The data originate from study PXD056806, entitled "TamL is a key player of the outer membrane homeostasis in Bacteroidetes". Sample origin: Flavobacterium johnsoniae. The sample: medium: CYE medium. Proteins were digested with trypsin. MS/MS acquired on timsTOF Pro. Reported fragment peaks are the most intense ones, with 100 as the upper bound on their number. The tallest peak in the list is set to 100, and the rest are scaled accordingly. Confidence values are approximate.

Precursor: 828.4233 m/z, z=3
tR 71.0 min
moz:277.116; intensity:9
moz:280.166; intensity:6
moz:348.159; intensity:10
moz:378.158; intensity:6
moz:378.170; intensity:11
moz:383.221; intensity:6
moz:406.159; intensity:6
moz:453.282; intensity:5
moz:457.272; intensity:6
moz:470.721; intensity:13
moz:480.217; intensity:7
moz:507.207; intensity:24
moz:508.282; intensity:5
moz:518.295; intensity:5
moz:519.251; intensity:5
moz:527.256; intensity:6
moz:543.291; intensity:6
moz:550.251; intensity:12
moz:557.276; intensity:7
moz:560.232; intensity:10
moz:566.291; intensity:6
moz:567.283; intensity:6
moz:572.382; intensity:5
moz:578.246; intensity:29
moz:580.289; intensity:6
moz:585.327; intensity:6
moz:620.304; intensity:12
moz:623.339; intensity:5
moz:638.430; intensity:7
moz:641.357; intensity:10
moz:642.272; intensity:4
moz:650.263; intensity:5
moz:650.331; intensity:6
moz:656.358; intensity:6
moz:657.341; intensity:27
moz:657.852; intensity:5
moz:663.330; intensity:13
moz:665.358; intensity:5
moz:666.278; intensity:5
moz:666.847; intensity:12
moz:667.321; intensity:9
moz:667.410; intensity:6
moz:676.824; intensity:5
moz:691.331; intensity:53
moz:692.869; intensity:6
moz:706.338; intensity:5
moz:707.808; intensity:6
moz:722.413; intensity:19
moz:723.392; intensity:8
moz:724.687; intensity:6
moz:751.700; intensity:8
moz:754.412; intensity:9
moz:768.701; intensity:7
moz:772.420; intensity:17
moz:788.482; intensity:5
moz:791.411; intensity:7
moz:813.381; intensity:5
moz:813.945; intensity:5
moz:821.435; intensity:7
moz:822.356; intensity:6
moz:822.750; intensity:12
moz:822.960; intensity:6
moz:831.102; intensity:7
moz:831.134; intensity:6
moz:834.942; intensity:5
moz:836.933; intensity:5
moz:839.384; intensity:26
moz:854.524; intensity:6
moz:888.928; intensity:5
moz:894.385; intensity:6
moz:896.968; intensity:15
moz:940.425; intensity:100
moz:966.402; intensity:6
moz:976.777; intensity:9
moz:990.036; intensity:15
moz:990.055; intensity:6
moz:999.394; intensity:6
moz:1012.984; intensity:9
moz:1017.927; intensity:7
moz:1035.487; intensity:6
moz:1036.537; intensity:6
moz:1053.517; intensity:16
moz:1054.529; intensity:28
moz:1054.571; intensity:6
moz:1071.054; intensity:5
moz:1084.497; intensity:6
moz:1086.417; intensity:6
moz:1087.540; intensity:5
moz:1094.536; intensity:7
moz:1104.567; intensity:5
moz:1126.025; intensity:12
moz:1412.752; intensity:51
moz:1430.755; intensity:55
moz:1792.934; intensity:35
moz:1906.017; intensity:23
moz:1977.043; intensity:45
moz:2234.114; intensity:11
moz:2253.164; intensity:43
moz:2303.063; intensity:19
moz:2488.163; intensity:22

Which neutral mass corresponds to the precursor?
Take the m/z, subtract 1.00728, multiply what remains by 3, and you get 2482.248 Da.

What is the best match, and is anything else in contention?
TEFEAITNKPISVITN[+0.9840]GYDIEK
Reliability: high
Competing matches: none

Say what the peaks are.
[(277.12, "int(EF)"), (378.17, "b3"), (406.16, "int(EFE)"), (453.28, "int(NKPI)"), (470.72, "y8 2+"), (507.21, "b4"), (527.26, "y9 2+"), (550.25, "a5"), (557.28, "b10-H2O 2+"), (560.23, "b5-H2O"), (566.29, "b10 2+"), (578.25, "b5"), (620.30, "y11 2+"), (657.34, "b12-H2O 2+"), (667.32, "y5"), (691.33, "b6"), (706.34, "y6-H2O"), (772.42, "b14 2+"), (813.95, "b15-H2O 2+"), (822.36, "y7-NH3"), (822.75, "precursor-NH3 3+"), (822.96, "b15 2+"), (839.38, "y7"), (896.97, "y16 2+"), (940.43, "y8"), (1035.49, "y9-H2O"), (1053.52, "y9"), (1104.57, "b20 2+"), (1412.75, "b13-H2O"), (1430.76, "b13"), (1792.93, "y16"), (1906.02, "y17"), (1977.04, "y18"), (2253.16, "y20")]

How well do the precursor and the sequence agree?
The error is +0.1 ppm relative to the theoretical m/z of 828.4232.

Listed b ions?
b3, b4, b5, b6, b10, b13, b14, b15 and b20.